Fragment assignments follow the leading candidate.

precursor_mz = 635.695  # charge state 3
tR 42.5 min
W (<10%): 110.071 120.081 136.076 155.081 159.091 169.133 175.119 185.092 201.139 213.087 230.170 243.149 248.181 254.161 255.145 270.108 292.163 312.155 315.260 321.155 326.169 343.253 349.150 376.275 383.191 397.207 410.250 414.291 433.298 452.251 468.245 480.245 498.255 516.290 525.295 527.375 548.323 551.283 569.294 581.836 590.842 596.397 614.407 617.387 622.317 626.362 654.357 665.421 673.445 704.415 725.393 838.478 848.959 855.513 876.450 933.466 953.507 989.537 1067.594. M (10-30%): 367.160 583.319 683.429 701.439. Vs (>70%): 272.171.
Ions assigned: 175.12 y1; 272.17 y2; 583.32 y5; 292.16 y5^2; 654.36 y6; 725.39 y7; 838.48 y8; 953.51 y9; 343.25 b1; 414.29 b2; 527.38 b3; 614.41 b4; 701.44 b5; 855.51 b7; 1067.59 b9; 254.16 y2-H2O; 255.15 y2-NH3; 596.40 b4-H2O; 683.43 b5-H2O; 315.26 a1; 673.45 a5; 155.08 int. PG; 185.09 int. SP; 213.09 int. PD; 270.11 int. GPD; 312.16 int. PVD; 326.17 int. PDL; 367.16 int. PGPD; 383.19 int. GPDL; 397.21 int. PDLA; 468.25 int. PDLAA; 480.25 int. PGPDL; 551.28 int. PGPDLA; 230.17 intact tag
Plausible peptides:
1. (tmt)-IAISSPGPDLAAPVDPR, probability 99%
Modified residues: a TMT 6/10/11-plex tag on the N-terminus
Elemental formula: C82[13C]4H142N21[15N]O26
Theoretical neutral mass: 1904.0570 Da
Explained intensity: 83%
Bonds covered: 13 of 16
Organism: Oceanidesulfovibrio marinus
Precursor neutral mass: 1904.063 Da
Residues the ladder does not order: P6-G7, P13-D15

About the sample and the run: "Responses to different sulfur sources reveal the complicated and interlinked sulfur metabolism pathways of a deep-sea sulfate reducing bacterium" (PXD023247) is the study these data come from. The sample derives from Oceanidesulfovibrio marinus. Conditions of this sample: run type: fraction series; strain: CS1; material: cells. Protein digestion was performed with trypsin. Spectra were acquired by HCD fragmentation; the instrument was Q Exactive Plus.